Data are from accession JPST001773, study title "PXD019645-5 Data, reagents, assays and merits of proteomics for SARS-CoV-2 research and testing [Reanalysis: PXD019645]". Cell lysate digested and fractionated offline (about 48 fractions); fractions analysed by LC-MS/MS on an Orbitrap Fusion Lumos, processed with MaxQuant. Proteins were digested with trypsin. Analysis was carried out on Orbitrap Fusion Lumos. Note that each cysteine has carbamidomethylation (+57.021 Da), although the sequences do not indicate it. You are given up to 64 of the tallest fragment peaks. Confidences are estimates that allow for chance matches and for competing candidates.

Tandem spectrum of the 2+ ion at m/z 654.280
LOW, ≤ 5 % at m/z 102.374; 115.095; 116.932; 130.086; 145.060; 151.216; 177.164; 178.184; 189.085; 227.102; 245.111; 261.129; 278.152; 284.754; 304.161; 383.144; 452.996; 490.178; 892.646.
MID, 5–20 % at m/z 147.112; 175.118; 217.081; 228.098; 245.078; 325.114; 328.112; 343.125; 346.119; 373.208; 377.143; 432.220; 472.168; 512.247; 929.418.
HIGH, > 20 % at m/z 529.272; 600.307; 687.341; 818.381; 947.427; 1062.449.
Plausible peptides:
1) GSTDEMSAPGAER (confidence 99%)
Explained intensity: 83%
Bonds covered: 10 of 12
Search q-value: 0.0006
Ion assignments:
| m/z | ion |
|---|---|
| 687.341 | y7 |
| 529.272 | y5 |
| 818.381 | y8 |
| 600.307 | y6 |
| 947.427 | y9 |
| 1062.449 | y10 |
| 175.118 | y1 |
| 512.247 | y5-NH3 |
| 228.098 | b3-H2O |
| 245.078 | int(DE) |
| 929.418 | y9-H2O |
| 217.081 | int(TD) |
| 472.168 | b5-H2O |
| 343.125 | b4-H2O |
| 432.220 | y4 |
| 490.178 | b5 |
| 304.161 | y2 |
| 189.085 | int(ST) |
| 145.060 | b2 |